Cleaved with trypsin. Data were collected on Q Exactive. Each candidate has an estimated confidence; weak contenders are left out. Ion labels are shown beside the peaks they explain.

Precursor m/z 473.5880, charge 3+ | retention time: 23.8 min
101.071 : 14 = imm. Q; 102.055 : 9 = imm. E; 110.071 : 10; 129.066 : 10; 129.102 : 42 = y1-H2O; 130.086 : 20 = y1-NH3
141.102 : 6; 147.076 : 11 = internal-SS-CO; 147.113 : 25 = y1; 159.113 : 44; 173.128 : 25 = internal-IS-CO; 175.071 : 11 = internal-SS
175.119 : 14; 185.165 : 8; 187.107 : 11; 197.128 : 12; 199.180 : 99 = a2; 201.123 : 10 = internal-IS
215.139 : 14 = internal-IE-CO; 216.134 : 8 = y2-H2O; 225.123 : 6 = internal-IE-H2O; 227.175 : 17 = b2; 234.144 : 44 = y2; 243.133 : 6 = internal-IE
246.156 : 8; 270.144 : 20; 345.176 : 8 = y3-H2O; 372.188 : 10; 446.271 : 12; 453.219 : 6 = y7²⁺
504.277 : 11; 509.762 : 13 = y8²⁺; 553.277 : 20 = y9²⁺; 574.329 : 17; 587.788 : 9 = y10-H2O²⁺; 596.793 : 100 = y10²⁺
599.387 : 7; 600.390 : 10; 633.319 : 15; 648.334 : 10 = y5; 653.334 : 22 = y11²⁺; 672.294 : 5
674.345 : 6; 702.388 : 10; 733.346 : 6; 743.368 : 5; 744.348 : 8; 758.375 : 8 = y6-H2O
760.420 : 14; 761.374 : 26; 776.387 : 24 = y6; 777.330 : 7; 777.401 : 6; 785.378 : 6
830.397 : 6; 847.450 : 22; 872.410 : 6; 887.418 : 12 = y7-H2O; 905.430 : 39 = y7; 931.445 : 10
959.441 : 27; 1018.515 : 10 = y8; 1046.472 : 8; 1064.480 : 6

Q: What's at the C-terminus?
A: K = lysine.

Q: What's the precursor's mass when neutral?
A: Result 1417.742 Da; calc: (m/z − 1.00728) × 3.

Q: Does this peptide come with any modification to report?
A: No, there is none to report.

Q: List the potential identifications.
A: IISSIEQREESK [0.99]